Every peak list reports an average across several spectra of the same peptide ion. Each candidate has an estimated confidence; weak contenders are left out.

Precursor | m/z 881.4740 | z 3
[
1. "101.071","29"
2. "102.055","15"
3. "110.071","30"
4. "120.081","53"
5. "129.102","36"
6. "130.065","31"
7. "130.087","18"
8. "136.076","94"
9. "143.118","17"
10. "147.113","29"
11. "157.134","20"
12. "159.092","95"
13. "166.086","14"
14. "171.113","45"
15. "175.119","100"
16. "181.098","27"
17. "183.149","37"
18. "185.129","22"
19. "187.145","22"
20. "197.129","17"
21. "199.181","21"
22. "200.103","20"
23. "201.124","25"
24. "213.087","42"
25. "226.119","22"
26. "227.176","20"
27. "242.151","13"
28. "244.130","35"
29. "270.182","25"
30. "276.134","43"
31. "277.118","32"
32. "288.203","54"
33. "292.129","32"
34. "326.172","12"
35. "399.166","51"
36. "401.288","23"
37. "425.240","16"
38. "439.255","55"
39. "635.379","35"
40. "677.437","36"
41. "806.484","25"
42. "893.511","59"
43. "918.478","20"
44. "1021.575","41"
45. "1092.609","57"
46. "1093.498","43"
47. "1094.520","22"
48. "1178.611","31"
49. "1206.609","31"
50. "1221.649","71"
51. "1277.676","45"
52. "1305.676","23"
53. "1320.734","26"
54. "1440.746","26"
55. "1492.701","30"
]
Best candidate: GTPLLDLTIPDWVEAQSEYLLLR
Confidence: 90%
Other possibilities: -
Elemental formula: C122H192N28O37
Monoisotopic mass: 2641.4003 Da
Share of listed intensity explained: 41%
Cleavages seen: 8 of 22
From protein: Cation efflux system protein CusB (cusB, P77239)
Protein's organism: Escherichia coli
Stretches of unproven order: G1-V13, A15-Q16, Y19-L20
Peak annotations:
101.07 immonium Q
102.06 immonium E
136.08 immonium Y
159.09 immonium W
175.12 y1
288.20 y2
326.17 internal IPD
399.17 internal PDW
401.29 y3
439.26 internal PLLD
677.44 y5
806.48 y6
893.51 y7
1092.61 y9
1221.65 y10

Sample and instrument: The specimen is from Escherichia coli. The fragmentation method was HCD.